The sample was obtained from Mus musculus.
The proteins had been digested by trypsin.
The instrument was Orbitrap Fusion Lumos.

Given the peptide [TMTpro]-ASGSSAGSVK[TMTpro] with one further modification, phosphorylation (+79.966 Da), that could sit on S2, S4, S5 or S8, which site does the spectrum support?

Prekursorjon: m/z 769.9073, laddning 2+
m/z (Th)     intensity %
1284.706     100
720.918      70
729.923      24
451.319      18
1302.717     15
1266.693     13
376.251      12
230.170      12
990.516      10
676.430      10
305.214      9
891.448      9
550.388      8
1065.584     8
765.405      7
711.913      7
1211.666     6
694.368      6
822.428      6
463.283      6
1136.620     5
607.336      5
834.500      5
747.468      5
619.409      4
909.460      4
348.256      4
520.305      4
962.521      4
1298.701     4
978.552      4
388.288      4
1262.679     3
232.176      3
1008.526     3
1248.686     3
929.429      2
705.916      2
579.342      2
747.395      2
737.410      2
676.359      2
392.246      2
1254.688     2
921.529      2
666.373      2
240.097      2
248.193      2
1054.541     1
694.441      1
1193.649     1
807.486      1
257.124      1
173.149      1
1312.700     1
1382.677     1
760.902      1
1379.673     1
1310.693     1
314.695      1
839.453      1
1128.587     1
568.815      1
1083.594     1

The site that agrees with b5 at 694.368, b6 at 765.405 and b7 at 822.428 is S8 and not S5. There is a fit between b5 at 694.368, b6 at 765.405 and b7 at 822.428 and S8, and none between b5 at 694.368, b6 at 765.405 and b7 at 822.428 and S4. When tested against b5 at 694.368, b6 at 765.405 and b7 at 822.428, the placement at S8 holds and the placement at S2 does not. The modified site is S8, giving [TMTpro]-ASGSSAGS[Phospho]VK[TMTpro].

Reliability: high, 99%
Explained peaks: 305.214 intact tag | 348.256 a1 | 376.251 b1 | 451.319 y1 | 463.283 b2 | 520.305 b3 | 550.388 y2 | 579.342 a4 | 607.336 b4 | 619.409 y3-H3PO4 | 666.373 a5 | 676.359 b5-H2O | 676.430 y4-H3PO4 | 694.368 b5 | 720.918 p-H3PO4++ | 737.410 a6 | 747.395 b6-H2O | 747.468 y5-H3PO4 | 760.902 p-H2O++ | 765.405 b6 | 822.428 b7 | 834.500 y6-H3PO4 | 891.448 b8-H3PO4 | 921.529 y7-H3PO4 | 978.552 y8-H3PO4 | 990.516 b9-H3PO4 | 1065.584 y9-H3PO4